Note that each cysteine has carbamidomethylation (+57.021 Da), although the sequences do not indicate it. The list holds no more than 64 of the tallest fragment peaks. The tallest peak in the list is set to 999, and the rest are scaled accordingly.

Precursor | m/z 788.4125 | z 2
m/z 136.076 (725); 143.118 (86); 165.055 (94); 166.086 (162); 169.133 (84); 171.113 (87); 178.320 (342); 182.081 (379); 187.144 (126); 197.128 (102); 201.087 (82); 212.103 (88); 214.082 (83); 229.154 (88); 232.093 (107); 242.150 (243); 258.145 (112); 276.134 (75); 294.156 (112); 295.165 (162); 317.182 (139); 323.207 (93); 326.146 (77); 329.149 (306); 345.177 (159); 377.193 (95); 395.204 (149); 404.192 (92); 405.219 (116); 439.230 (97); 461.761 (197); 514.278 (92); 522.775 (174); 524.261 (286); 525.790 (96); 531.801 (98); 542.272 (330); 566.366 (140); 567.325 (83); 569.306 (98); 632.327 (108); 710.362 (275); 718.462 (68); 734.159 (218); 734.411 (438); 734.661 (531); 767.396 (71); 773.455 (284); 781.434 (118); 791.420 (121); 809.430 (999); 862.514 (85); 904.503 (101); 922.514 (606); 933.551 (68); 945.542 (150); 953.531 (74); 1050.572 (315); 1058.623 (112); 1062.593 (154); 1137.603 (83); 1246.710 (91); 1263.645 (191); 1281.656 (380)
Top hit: GVHTFPAVLQSSGLY
ID confidence: 0.99
Elemental formula: C73H110N18O21
Calculated monoisotopic mass: 1574.8093 Da
Bonds covered: 10 of 14
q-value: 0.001
Neutral mass: 1574.810 Da
Order not fixed by the main ion series: G1-H3, P6-A7, S12-G13
Ions assigned: 182.08 = y1, 295.17 = y2, 767.40 = y7, 294.16 = b3, 395.20 = b4, 542.27 = b5, 710.36 = b7, 809.43 = b8, 405.22 = b8^2, 922.51 = b9, 461.76 = b9^2, 1050.57 = b10, 525.79 = b10^2, 1137.60 = b11, 569.31 = b11^2, 1281.66 = b13, 377.19 = b4-18, 524.26 = b5-18, 791.42 = b8-18, 904.50 = b9-18, 1263.65 = b13-18, 632.33 = b13-18^2, 514.28 = a5, 781.43 = a8, 143.12 = internal-AV-28, 171.11 = internal-AV, 214.08 = internal-SSG-18, 232.09 = internal-SSG, 242.15 = internal-LQ, 258.15 = internal-SGL, 345.18 = internal-SSGL, 136.08 = immonium Y

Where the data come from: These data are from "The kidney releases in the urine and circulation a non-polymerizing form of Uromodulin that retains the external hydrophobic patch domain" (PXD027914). Organism(s): Homo sapiens. Proteins were subjected to digestion with chymotrypsin. The method of fragmentation was HCD.